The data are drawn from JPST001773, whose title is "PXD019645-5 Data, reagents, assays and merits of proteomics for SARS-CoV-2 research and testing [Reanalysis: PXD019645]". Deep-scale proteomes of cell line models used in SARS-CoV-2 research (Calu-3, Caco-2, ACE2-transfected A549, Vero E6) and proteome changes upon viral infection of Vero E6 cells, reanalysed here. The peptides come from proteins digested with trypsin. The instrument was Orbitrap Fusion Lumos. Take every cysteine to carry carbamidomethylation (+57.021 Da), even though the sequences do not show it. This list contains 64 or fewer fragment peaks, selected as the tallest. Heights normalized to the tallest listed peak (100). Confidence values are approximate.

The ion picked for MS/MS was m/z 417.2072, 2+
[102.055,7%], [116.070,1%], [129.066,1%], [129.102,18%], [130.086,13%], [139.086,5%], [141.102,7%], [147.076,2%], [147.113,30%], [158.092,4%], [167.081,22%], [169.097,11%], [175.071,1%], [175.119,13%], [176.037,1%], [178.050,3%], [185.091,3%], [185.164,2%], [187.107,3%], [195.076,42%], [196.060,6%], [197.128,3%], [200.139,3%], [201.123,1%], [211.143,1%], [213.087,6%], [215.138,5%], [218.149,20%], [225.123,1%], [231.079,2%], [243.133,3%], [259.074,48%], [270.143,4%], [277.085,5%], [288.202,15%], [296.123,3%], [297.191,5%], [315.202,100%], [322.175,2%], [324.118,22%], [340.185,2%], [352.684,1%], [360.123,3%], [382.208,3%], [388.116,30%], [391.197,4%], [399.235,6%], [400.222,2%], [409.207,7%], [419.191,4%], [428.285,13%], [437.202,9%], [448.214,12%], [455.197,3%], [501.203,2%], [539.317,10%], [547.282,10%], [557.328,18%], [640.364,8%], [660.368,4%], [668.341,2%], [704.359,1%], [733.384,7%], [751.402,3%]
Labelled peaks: 102.055: a1 | 129.102: y1-H2O | 130.086: y1-NH3 | 141.102: PA-CO internal | 147.113: y1 | 169.097: PA internal | 200.139: y2-H2O | 201.123: y2-NH3 | 211.143: LP internal | 213.087: b2-CH4SO | 215.138: EL-CO internal | 218.149: y2 | 225.123: EL-H2O internal | 243.133: EL internal | 259.074: b2-H2O | 277.085: b2 | 297.191: y3-H2O | 315.202: y3 | 322.175: ELP-H2O internal | 340.185: ELP internal | 352.684: y6²⁺ | 388.116: b3-H2O | 428.285: y4 | 501.203: b4-H2O | 539.317: y5-H2O | 557.328: y5 | 640.364: y6-CH4SO | 704.359: y6
Proposed peptides:
* EM(+15.99)ELPAK (99%)
Elemental formula: C35H60N8O13S
Theoretical neutral mass: 832.4001 Da
Precursor error: -0.2 ppm
Explained intensity: 61%
Precursor neutral mass: 832.400 Da
Order not fixed by the main ion series: none